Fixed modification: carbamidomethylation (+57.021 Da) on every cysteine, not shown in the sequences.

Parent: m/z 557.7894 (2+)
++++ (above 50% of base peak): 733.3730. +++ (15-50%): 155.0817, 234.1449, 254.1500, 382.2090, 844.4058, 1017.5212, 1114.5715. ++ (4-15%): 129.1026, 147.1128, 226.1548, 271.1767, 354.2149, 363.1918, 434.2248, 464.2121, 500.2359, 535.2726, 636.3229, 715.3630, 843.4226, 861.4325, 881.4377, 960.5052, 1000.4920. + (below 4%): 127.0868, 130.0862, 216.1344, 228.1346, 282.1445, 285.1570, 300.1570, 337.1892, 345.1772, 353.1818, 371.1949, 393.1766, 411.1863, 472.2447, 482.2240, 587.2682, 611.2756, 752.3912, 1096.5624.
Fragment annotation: 127.0868: a(2), 129.1026: y(1)-H2O, 130.0862: y(1)-NH3, 147.1128: y(1), 155.0817: b(2), 216.1344: y(2)-H2O, 226.1548: a(3), 228.1346: internal VQ, 234.1449: y(2), 254.1500: b(3), 282.1445: internal PTT-H2O, 285.1570: internal GVQ, 300.1570: internal PTT, 345.1772: y(3)-H2O, 354.2149: a(4), 363.1918: y(3), 371.1949: internal PTTA, 382.2090: b(4), 434.2248: y(4), 472.2447: y(9)-NH3++, 500.2359: internal PTTAE, 535.2726: y(5), 587.2682: internal PTTAES, 636.3229: y(6), 715.3630: y(7)-H2O, 733.3730: y(7), 752.3912: b(8), 843.4226: y(8)-H2O, 844.4058: y(8)-NH3, 861.4325: y(8), 881.4377: b(9), 960.5052: y(9), 1000.4920: y(10)-NH3, 1017.5212: y(10), 1114.5715: precursor
Shortlist: {"PGVQPTTAESK": 0.99}
PTMs: none
Molecular formula: C47H79N13O18
Mass error: -2.1 ppm
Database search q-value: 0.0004
Measured neutral mass: 1113.564 Da
Termini: one end was not made by the enzyme
Order taken from the database: none

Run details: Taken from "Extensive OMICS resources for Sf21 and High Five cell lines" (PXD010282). Species listed for the study: Spodoptera frugiperda and Trichoplusia ni. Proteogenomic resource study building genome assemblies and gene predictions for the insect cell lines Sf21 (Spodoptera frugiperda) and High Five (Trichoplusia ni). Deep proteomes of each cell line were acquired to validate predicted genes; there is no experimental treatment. Sample conditions: strain: High Five; material: cells; extract: tryptic peptides, high pH reversed-phase prefractionated; method: MaxQuant Andromeda peak list, HCD FTMS. The peptides come from proteins digested with trypsin. Fragment m/z values are singly charged equivalents where a charge could be assigned, and as recorded otherwise.